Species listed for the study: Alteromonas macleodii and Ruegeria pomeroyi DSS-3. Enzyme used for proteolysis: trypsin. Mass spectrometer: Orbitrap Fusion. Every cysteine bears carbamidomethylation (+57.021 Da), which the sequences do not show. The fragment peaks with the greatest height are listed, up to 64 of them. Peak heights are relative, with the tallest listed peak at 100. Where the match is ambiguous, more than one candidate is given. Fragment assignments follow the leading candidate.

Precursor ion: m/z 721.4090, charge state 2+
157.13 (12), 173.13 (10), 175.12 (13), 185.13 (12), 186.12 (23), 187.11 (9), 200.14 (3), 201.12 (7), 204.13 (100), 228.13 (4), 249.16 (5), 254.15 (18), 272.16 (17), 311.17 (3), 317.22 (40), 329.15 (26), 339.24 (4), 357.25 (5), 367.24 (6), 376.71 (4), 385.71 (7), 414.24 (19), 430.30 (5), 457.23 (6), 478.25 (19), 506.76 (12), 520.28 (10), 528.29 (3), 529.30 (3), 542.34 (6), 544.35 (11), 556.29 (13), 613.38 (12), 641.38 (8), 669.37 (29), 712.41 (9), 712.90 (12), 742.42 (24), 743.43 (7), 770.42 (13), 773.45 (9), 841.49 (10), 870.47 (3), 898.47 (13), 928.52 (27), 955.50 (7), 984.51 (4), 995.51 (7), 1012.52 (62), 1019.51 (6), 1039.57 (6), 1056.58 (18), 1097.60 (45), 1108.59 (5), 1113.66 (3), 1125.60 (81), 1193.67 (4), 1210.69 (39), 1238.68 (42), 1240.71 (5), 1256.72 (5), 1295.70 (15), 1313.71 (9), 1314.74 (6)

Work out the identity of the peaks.
ion	m/z
y2 +GK	204.13
y3 +I	317.22
y4 +L	430.30
y6 +GG	544.35
y8 +TQ	773.45
y11 +QVI	1113.66
b3 +RGD	329.15
b5 +QV	556.29
b6 +I	669.37
b7 +T	770.42
b7++	385.71
b8 +Q	898.47
b9 +G	955.50
b9++	478.25
b10 +G	1012.52
b10++	506.76
b11 +L	1125.60
b12 +I	1238.68
b13 +G	1295.70
y2-H2O	186.12
y2-NH3	187.11
y12-H2O	1210.69
b7-H2O++	376.71
a5	528.29
a7	742.42
a8	870.47
a11	1097.60
prec-H2O++	712.41
prec-NH3++	712.90
QV-CO internal	200.14
QV internal	228.13

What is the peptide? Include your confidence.
RGDQVITQGGLIGK
ID confidence: high
Competing matches: n/a

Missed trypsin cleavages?
Count: 1. Location: after R1.

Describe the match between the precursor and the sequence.
m/z (calc) = 721.4097; error = -1.0 ppm.

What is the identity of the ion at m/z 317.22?
m/z 317.22 is labelled y3, which refers to the last 3 residues (IGK), charge 1+.

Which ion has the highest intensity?
The ion y2 gives the peak at m/z 204.13; it corresponds to the last 2 residues (GK), charge 1+.